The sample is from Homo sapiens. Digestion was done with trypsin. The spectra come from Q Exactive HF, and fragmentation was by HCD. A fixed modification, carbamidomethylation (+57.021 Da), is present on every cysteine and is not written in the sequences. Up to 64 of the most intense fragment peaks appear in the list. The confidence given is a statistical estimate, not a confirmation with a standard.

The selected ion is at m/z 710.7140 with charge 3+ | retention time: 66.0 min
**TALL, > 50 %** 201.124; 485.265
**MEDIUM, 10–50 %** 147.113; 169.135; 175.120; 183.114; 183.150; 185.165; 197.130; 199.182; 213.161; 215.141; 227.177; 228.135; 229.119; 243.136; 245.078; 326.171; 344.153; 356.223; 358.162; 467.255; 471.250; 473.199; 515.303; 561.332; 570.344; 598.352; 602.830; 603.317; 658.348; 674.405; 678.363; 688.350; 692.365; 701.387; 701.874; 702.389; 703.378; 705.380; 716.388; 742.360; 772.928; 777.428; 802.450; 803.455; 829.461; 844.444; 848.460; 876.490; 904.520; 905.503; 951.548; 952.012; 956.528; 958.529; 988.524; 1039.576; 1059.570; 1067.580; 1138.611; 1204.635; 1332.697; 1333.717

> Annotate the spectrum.
175.120 → y1
561.332 → y5
803.455 → y7
904.520 → y8
1067.580 → y9
1204.635 → y10
602.830 → y10 2+
1332.697 → y11
716.388 → y12 2+
772.928 → y13 2+
829.461 → y14 2+
229.119 → b2
658.348 → y11-NH3 2+
201.124 → a2
358.162 → int LDE
471.250 → int LDEL

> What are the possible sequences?
  DLDELIVQHYTELTTAIR (very high, 99%)

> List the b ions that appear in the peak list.
b2.

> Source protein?
Exocyst complex component 4 (EXOC4, Q96A65), residues 57 to 74.

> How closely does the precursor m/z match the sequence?
With a calculated m/z of 710.7074, the error comes to +9.2 ppm.

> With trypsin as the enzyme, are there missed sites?
Count: 0.